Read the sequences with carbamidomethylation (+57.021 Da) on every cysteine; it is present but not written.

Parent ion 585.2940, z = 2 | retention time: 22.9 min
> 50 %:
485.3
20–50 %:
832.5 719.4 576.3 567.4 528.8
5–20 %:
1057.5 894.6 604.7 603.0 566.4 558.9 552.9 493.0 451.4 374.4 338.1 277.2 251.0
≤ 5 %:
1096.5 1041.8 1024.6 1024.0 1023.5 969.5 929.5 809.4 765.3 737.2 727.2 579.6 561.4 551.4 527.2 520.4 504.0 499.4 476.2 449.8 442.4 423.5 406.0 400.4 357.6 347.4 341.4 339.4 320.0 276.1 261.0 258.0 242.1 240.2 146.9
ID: LSHLDQEAEK
Reliability: confident
Lower-ranked matches: none
Mass error: +0.9 ppm
Source protein: ATP synthase subunit b (atpF4, A0A975GEV4)
Residues: 112-121
Taxon: Desulfonema limicola
Order not shown by the fragments: none
Matched peaks: 347.4 is y3, 423.5 is a4, 451.4 is b4, 476.2 is y4, 485.3 is y8^2, 528.8 is y9^2, 566.4 is b5, 576.3 is p-H2O^2, 719.4 is y6, 832.5 is y7, 894.6 is b8, 969.5 is y8, 1023.5 is b9

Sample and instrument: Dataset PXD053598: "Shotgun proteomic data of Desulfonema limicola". The origin of the sample is Desulfonema limicola str. Jadebusen. Recorded for this sample: strain: Jadebusen; material: cells; extract: whole-cell urea/thiourea lysate, tryptic in-solution digest (shotgun). enzyme=trypsin. The peptides were measured on Bruker Daltonics amaZon series. Expect fragment mass errors of up to 0.5 m/z.